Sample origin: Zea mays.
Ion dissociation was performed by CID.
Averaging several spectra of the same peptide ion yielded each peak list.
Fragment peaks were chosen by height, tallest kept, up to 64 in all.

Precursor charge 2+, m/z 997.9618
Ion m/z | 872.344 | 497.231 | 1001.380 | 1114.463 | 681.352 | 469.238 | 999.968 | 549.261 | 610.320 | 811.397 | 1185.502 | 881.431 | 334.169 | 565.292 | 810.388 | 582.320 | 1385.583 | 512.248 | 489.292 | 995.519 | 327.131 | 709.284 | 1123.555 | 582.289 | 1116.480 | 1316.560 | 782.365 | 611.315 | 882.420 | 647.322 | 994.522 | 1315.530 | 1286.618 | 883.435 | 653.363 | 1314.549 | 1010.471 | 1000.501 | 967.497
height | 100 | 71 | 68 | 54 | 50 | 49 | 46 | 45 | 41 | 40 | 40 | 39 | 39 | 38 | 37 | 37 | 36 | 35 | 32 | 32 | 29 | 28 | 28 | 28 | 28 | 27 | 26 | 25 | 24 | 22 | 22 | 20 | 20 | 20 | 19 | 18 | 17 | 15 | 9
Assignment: VAYYIAEALEYC(+57.02)STEGR
Posterior probability: 99%
Also possible: -
Explained intensity: 69% | Cleavages seen: 10 of 16
Annotated peaks:
327.131: YY internal
334.169: b3
469.238: a4
497.231: b4
549.261: y5
582.320: a5
610.320: b5
611.315: b5 13C
653.363: a6
681.352: b6
709.284: y6
810.388: b7
872.344: y7
881.431: b8
882.420: b8 13C
883.435: b8 13C2
994.522: b9
1001.380: y8
1114.463: y9
1123.555: b10
1185.502: y10
1286.618: b11
1314.549: y11
1385.583: y12